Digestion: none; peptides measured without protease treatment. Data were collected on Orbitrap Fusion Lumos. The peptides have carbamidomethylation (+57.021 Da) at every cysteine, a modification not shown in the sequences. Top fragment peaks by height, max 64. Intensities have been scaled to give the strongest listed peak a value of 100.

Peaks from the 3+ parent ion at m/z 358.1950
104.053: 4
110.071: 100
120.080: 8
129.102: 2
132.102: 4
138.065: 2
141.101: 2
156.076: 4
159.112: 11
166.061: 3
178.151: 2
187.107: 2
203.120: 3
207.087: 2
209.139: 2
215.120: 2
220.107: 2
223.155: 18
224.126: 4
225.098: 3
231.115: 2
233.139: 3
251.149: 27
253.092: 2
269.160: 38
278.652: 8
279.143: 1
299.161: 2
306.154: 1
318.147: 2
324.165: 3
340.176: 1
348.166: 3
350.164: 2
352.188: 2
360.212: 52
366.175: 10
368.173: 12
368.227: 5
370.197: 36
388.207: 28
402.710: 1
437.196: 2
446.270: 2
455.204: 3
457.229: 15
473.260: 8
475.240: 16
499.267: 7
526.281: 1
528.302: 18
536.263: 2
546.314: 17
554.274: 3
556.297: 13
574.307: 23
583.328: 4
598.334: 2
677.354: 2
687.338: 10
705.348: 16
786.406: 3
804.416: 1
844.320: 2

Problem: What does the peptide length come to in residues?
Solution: Its length is 9 residues.

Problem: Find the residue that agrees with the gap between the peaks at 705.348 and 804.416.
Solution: The gap equals 99.068 and corresponds to valine (V), which has a residue mass of 99.068.

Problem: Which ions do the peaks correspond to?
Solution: 132.102 = y1 +L, 269.160 = y2 +H, 368.227 = y3 +V, 499.267 = y4 +M, 598.334 = y5 +V, 251.149 = b2 +HL, 388.207 = b3 +H, 475.240 = b4 +S, 574.307 = b5 +V, 705.348 = b6 +M, 804.416 = b7 +V, 402.710 = b7^2, 233.139 = b2-18, 370.197 = b3-18, 457.229 = b4-18, 556.297 = b5-18, 278.652 = b5-18^2, 687.338 = b6-18, 786.406 = b7-18, 223.155 = a2, 360.212 = a3, 546.314 = a5, 677.354 = a6, 352.188 = prec-18^3, 159.112 = int. SV-28, 187.107 = int. SV, 203.120 = int. VM-28, 207.087 = int. HS-18, 225.098 = int. HS, 231.115 = int. VM, 306.154 = int. HSV-18, 318.147 = int. SVM, 324.165 = int. HSV, 368.173 = int. MVH, 455.204 = int. HSVM, 104.053 = imm. M, 110.071 = imm. H

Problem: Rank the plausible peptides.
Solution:
#1 HLHSVMVHL - 0.99

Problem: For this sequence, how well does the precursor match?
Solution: Error -1.5 ppm vs. calculated m/z 358.1955.

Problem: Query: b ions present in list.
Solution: b2, b3, b4, b5, b6 and b7.

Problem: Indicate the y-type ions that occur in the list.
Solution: y1, y2, y3, y4 and y5.